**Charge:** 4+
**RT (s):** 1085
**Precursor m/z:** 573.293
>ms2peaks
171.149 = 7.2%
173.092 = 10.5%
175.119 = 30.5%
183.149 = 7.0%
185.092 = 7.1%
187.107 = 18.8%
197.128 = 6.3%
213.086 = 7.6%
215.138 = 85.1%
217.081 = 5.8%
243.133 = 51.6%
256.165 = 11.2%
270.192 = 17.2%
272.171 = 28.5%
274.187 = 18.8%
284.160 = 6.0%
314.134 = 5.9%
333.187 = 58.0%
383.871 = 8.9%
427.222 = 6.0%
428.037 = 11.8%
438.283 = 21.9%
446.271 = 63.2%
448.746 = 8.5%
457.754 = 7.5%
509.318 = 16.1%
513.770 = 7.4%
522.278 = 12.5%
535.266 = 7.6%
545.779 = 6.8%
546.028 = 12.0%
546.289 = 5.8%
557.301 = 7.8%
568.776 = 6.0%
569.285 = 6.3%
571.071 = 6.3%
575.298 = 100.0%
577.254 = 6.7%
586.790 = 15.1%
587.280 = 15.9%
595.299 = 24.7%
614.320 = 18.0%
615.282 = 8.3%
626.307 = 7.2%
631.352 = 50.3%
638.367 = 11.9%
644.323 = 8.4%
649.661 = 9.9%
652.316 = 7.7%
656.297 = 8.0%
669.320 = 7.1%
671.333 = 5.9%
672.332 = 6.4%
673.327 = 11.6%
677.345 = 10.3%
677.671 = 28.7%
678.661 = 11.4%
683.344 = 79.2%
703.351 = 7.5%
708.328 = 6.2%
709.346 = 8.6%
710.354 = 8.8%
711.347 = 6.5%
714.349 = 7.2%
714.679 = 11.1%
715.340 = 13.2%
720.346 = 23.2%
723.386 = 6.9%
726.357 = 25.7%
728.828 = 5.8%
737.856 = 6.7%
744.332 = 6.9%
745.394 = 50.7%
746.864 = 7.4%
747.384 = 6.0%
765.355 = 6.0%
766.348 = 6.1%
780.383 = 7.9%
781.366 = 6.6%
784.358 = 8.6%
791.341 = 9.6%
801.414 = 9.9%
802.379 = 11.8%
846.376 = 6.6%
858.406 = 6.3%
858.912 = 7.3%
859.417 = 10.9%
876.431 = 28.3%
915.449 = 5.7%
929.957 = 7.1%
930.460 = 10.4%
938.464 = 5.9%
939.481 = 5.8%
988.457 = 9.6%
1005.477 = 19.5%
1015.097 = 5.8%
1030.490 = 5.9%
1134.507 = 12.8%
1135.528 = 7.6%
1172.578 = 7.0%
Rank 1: LETATGRADKLEEMNGQISAR
Confidence: secure, 99%
Modifications: none
Monoisotopic mass: 2289.1383 Da
Explained intensity: 44%
From protein: Intermediate filament-like cell shape determinant creS (creS, A0A0H3CD98)
Location: 287-307
Observed mass: 2289.143 Da
Explained peaks: 173.092 (TA internal), 175.119 (y_1), 215.138 (a_2), 243.133 (b_2), 333.187 (y_3), 446.271 (y_4), 522.278 (b_10^2+), 557.301 (y_5-NH3), 614.320 (y_6-NH3), 631.352 (y_6), 649.661 (y_18^3+), 683.344 (y_19^3+), 726.357 (y_20^3+), 745.394 (y_7), 858.912 (b_16^2+), 859.417 (b_16^2+ isotope), 876.431 (y_8), 915.449 (b_9), 929.957 (y_17-NH3^2+), 930.460 (y_17-NH3^2+ isotope), 938.464 (y_17^2+), 988.457 (y_9-NH3), 1005.477 (y_9)

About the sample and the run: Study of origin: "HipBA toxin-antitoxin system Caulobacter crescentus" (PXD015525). The biological material was derived from Caulobacter vibrioides NA1000. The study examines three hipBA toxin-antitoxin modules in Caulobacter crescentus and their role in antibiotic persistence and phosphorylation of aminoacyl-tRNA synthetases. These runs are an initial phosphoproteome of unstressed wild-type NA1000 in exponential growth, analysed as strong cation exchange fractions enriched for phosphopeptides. Digestion enzyme: trypsin. Instrument: Q Exactive (fragmentation by HCD).